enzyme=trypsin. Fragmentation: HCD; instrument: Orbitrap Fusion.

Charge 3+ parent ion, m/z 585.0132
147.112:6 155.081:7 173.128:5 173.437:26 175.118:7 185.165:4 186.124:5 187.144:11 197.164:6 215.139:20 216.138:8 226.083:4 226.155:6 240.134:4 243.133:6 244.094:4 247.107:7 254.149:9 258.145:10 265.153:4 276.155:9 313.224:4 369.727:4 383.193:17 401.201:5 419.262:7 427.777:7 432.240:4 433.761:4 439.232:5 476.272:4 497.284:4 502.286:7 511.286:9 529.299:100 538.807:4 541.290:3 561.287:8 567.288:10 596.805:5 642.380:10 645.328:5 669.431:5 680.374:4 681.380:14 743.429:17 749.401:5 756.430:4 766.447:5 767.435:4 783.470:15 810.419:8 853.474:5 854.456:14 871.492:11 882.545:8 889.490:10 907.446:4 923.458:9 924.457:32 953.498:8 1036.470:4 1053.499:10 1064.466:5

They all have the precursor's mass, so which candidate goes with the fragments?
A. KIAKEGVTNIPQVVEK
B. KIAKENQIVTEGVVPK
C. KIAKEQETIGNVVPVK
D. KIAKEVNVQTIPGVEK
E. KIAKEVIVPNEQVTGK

D, sequence KIAKEVNVQTIPGVEK. Matched b and y fragment ions: 4 for A, 3 for B, 3 for C, 13 for D and 4 for E.

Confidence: very strong
Annotated peaks: y_1 = 147.112; int(PG) = 155.081; int(TI-CO) = 187.144; int(TI) = 215.139; int(PGV) = 254.149; y_2-H2O = 258.145; y_5++ = 265.153; y_2 = 276.155; b_3 = 313.224; int(PGVE) = 383.193; y_4 = 432.240; b_9-NH3++ = 497.284; y_5-H2O = 511.286; y_5 = 529.299; y_6 = 642.380; b_6 = 669.431; y_7 = 743.429; y_14++ = 756.430; b_7-NH3 = 766.447; b_7 = 783.470; y_8-H2O = 853.474; y_8-NH3 = 854.456; y_8 = 871.492; b_8 = 882.545